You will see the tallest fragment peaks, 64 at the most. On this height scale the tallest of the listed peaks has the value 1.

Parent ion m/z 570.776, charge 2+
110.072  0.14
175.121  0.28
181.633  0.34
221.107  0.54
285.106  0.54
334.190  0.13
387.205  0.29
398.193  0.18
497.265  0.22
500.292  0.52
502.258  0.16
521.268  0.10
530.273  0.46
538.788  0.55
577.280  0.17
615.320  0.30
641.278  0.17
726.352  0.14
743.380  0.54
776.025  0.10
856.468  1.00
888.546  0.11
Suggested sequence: M[+15.9949]HLQDLPDR (99%)
Modified residues: oxidation on M1; Intensity explained: 80%; Bond coverage: 7 of 8; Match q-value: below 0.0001; Stretches of unproven order: P7-D8
Peak annotations:
110.072  0.14 [immonium H]
175.121  0.28 [y1]
181.633  0.34 [?]
221.107  0.54 [b2-CH4SO]
285.106  0.54 [b2]
334.190  0.13 [?]
387.205  0.29 [y3]
398.193  0.18 [b3]
497.265  0.22 [y8++]
500.292  0.52 [y4]
502.258  0.16 [?]
521.268  0.10 [?]
530.273  0.46 [?]
538.788  0.55 [precursor-CH4SO++]
577.280  0.17 [b5-CH4SO]
615.320  0.30 [y5]
641.278  0.17 [b5]
726.352  0.14 [y6-NH3]
743.380  0.54 [y6]
776.025  0.10 [?]
856.468  1.00 [y7]
888.546  0.11 [?]

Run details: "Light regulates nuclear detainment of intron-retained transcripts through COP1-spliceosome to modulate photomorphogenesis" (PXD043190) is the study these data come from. Taxonomy: Arabidopsis thaliana. Sample conditions: genotype: DCS2 overexpression (YFP tag); treatment: immunoprecipitation bait DCS2 (YFP tag). The peptides come from proteins digested with trypsin. Instrument: Orbitrap Fusion (fragmentation by HCD).